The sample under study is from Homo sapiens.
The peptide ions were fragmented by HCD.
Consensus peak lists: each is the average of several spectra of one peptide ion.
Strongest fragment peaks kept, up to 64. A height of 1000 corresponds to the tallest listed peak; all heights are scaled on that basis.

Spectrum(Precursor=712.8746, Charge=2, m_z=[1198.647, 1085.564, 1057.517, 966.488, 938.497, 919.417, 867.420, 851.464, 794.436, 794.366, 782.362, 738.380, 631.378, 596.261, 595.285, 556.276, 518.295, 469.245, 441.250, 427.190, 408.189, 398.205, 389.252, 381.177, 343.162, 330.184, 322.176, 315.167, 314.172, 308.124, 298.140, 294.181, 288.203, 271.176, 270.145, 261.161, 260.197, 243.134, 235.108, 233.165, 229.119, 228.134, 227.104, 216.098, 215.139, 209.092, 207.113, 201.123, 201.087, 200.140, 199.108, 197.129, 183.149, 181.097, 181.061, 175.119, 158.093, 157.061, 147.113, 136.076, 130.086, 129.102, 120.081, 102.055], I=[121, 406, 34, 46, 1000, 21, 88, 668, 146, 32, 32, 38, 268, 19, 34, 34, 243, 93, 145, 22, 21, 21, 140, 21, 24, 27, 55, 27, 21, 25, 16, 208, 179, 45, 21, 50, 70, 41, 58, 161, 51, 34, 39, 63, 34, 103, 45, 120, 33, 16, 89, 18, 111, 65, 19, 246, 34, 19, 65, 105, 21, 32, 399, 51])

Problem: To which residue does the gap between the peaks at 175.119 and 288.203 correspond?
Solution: Taking the difference yields 113.084, in agreement with leucine or isoleucine (L/I), residue mass 113.084.

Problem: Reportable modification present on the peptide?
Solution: No.

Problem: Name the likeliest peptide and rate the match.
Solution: EPLFSGYIETLR
Assignment confidence: 99%

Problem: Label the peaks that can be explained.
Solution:
102.055,a1
120.081,F immonium
136.076,Y immonium
158.093,y1-NH3
175.119,y1
197.129,internal TL-H2O
199.108,a2
207.113,internal FS-CO
209.092,b2-H2O
215.139,internal TL
227.104,b2
233.165,internal LF-CO
235.108,internal FS
243.134,internal IE
261.161,internal LF
271.176,y2-NH3
288.203,y2
308.124,internal SGY
322.176,b3-H2O
389.252,y3
469.245,b4-H2O
518.295,y4
556.276,b5-H2O
631.378,y5
794.366,b7
794.436,y6
851.464,y7
938.497,y8
1085.564,y9
1198.647,y10

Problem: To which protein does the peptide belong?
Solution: Keratin, type II cuticular Hb5 (KRT85, P78386), residues 169 to 180.